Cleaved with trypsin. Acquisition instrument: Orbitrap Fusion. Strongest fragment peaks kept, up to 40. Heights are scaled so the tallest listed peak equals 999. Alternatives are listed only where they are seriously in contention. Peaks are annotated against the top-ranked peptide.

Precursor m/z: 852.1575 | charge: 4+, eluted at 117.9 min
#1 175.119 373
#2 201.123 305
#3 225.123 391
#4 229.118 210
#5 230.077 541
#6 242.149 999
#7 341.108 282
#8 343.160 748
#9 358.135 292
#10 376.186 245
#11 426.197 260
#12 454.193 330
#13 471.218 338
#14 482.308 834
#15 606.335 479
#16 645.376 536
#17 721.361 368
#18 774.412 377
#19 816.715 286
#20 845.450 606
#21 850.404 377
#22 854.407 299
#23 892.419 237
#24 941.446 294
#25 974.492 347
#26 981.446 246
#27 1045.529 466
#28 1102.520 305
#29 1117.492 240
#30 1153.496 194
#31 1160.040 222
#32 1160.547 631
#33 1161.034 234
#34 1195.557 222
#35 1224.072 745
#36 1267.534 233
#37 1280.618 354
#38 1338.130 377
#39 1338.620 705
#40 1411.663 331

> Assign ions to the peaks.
{"242.149": "b2", "482.308": "y4", "343.160": "internal NDL", "1224.072": "y21++", "1338.620": "y23++ isotope", "1160.547": "y10", "845.450": "y7", "230.077": "internal ND", "645.376": "y5", "1045.529": "y9", "225.123": "b2-NH3", "774.412": "y6", "1338.130": "y23++", "175.119": "y1", "1280.618": "y22++", "974.492": "y8", "471.218": "b4", "1411.663": "y24++", "454.193": "b4-NH3", "1102.520": "y18++", "201.123": "internal DL-CO", "941.446": "y24+++", "358.135": "internal QND", "376.186": "internal DLF", "892.419": "y23+++", "1195.557": "y20++", "1160.040": "y19++", "229.118": "internal DL"}

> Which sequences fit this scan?
1. IQNDLFDLGADLC[Carbamidomethyl]RPEMEKDAEAEYPPLR - firm

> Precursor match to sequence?
Error -0.2 ppm vs. calculated m/z 852.1577.